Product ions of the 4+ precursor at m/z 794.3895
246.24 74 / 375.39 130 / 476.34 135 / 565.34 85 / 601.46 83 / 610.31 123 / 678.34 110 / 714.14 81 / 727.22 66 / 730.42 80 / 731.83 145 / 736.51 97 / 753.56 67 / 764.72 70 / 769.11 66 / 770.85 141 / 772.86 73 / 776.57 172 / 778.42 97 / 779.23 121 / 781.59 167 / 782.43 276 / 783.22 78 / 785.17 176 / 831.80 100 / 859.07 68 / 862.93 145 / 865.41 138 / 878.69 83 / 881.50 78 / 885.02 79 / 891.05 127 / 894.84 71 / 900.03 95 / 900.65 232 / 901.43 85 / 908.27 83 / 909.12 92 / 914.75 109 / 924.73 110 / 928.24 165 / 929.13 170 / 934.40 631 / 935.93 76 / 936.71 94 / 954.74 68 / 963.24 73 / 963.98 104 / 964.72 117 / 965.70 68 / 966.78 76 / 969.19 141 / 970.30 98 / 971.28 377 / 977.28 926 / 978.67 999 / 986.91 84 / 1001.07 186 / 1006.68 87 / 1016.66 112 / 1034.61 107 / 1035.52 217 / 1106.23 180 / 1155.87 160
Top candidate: STGTGKPMEITGTHTEIDVPSAVEM[Oxidation]ITEAR (prob. 90%)
PTMs: oxidation on M25 | Formula: C132H220N36O50S2 | Calculated monoisotopic mass: 3173.5220 Da | Mass error: +2.2 ppm | Share of listed intensity explained: 51% | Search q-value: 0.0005 | Observed mass: 3173.529 Da | Order not fixed by the main ion series: S1-G5, K6-D18, P20-S21, M25-I26, E28-A29
Fragment annotation: 375.39 y3; 476.34 y4; 736.51 y6; 865.41 y7; 964.72 y8; 1035.52 y9; 610.31 y11++; 924.73 y25+++; 929.13 b18++; 978.67 b19++; 1106.23 b22++; 1155.87 b23++; 900.65 b26+++; 934.40 b27+++; 1001.07 b29+++; 971.28 y27-H2O+++ or b28-H2O+++; 977.28 b28+++ or y27+++; 965.70 y8 M+1

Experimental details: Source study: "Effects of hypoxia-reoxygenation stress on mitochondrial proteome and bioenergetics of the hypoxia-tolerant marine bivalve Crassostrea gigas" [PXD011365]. The sample is from Magallana gigas. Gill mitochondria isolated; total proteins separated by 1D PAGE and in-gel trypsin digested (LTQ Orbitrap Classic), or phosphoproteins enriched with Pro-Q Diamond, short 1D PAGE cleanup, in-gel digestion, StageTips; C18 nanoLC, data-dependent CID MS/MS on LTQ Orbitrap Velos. Experimental condition: material: gill mitochondria. The protease here was trypsin. Fragmentation technique: CID. Fragment masses are of low resolution, good to about 0.5 m/z.